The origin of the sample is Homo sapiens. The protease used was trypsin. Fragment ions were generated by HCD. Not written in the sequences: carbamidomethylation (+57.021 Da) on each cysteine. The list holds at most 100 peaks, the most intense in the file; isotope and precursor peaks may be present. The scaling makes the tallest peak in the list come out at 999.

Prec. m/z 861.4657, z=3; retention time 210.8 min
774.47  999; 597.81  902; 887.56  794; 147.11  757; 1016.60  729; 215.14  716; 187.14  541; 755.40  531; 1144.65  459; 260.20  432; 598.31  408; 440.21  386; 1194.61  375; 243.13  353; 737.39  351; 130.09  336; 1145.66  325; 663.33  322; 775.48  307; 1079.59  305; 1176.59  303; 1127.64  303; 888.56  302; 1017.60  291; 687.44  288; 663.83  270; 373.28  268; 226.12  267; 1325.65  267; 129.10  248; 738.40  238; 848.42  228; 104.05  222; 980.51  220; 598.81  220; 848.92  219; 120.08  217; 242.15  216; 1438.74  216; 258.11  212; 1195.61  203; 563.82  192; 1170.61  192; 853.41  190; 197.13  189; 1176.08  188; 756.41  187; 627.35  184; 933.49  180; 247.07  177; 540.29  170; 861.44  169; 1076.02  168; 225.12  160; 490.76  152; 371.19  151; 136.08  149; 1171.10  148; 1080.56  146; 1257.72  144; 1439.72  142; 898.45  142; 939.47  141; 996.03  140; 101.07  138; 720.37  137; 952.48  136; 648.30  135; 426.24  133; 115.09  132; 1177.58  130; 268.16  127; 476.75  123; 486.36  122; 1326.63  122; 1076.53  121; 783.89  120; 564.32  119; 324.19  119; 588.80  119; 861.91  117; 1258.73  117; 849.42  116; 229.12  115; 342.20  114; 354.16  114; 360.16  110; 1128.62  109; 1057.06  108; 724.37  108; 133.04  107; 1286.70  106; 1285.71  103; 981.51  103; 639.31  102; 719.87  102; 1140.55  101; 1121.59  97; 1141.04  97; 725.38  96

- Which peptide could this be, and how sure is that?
  ELVERQPQVDMLQEISNSLLIK
Chance of being right: 99%
Runners-up: n/a

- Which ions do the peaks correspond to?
  m/z 101.07: Imm-Q
m/z 104.05: Imm-M
m/z 129.10: y1-H2O
m/z 130.09: y1-NH3
m/z 147.11: y1
m/z 187.14: y3++
m/z 215.14: a2
m/z 225.12: b2-H2O
m/z 226.12: int QP
m/z 229.12: int VE
m/z 242.15: int LQ
m/z 243.13: b2
m/z 247.07: int DM
m/z 258.11: int QE
m/z 260.20: y2
m/z 324.19: b3-H2O
m/z 342.20: b3
m/z 360.16: int DML
m/z 371.19: int LQE
m/z 373.28: y3
m/z 440.21: int PQVD
m/z 486.36: y4
m/z 490.76: b8++
m/z 540.29: b9++
m/z 563.82: y10-H2O++
m/z 588.80: b10-H2O++
m/z 597.81: b10++
m/z 598.31: b10++ isotope
m/z 598.81: b10++ 2nd isotope
m/z 627.35: b5
m/z 663.33: b11++
m/z 663.83: b11++ isotope
m/z 687.44: y6
m/z 719.87: b12++
m/z 720.37: b12++ isotope
m/z 737.39: b6-H2O
m/z 738.40: b6-H2O isotope
m/z 755.40: b6
m/z 756.41: b6 isotope
m/z 774.47: y7
m/z 775.48: y7 isotope
m/z 783.89: b13++
m/z 848.42: b14++
m/z 848.92: b14++ isotope
m/z 849.42: b14++ 2nd isotope
m/z 887.56: y8
m/z 888.56: y8 isotope
m/z 939.47: b16-H2O++
m/z 980.51: b8
m/z 981.51: b8 isotope
m/z 1016.60: y9
m/z 1017.60: y9 isotope
m/z 1127.64: y10-NH3
m/z 1144.65: y10
m/z 1145.66: y10 isotope
m/z 1176.59: b10-H2O
m/z 1177.58: b10-H2O isotope
m/z 1194.61: b10
m/z 1195.61: b10 isotope
m/z 1325.65: b11
m/z 1438.74: b12

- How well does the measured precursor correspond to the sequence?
  The calculated value is m/z 861.4668, and the resulting error is -1.3 ppm.